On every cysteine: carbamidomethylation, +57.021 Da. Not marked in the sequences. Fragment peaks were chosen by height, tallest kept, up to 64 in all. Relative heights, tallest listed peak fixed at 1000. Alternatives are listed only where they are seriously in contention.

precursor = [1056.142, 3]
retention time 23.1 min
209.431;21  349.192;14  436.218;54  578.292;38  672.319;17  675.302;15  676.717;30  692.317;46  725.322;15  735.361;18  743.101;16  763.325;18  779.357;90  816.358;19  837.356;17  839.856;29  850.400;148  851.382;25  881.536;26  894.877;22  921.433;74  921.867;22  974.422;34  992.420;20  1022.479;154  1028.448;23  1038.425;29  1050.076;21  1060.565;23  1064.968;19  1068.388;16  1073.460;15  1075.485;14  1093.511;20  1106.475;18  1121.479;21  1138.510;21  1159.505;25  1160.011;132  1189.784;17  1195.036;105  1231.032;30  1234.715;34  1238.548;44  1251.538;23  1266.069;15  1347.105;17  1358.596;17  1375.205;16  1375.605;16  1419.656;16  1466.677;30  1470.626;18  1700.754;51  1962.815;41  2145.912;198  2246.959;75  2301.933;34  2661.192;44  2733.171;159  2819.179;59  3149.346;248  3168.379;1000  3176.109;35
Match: AASTSGASSSSRSNSKAYSASQATAASNAASSSR
Match probability: 90%
Modifications: none
Chemical formula: C122H204N44O55
Intensity explained: 21%
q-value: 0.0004
Observed mass: 3165.404 Da
Residues whose order the peaks leave open: A1-N14, S15-K16, A17-Y18, S19-Q22, S31-R34
Interpreted peaks:
209.431;21[?]  349.192;14[?]  436.218;54[y4+]  578.292;38[y6+]  672.319;17[?]  675.302;15[y7-NH3+]  676.717;30[?]  692.317;46[y7+]  725.322;15[b16-NH3++]  735.361;18[?]  743.101;16[?]  763.325;18[?]  779.357;90[y8+]  816.358;19[?]  837.356;17[?]  839.856;29[?]  850.400;148[y9+]  851.382;25[?]  881.536;26[?]  894.877;22[?]  921.433;74[y10+]  921.867;22[?]  974.422;34[?]  992.420;20[?]  1022.479;154[y11+]  1028.448;23[b22-H2O++]  1038.425;29[?]  1050.076;21[?]  1060.565;23[?]  1064.968;19[?]  1068.388;16[?]  1073.460;15[?]  1075.485;14[y12-H2O+]  1093.511;20[y12+]  1106.475;18[?]  1121.479;21[?]  1138.510;21[?]  1159.505;25[?]  1160.011;132[?]  1189.784;17[?]  1195.036;105[?]  1231.032;30[?]  1234.715;34[?]  1238.548;44[?]  1251.538;23[b14+]  1266.069;15[?]  1347.105;17[?]  1358.596;17[?]  1375.205;16[?]  1375.605;16[?]  1419.656;16[?]  1466.677;30[b16+]  1470.626;18[?]  1700.754;51[b18+]  1962.815;41[?]  2145.912;198[?]  2246.959;75[?]  2301.933;34[?]  2661.192;44[?]  2733.171;159[?]  2819.179;59[?]  3149.346;248[?]  3168.379;1000[?]  3176.109;35[?]

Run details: Protein digestion was performed with trypsin. Mass spectrometer: timsTOF Pro.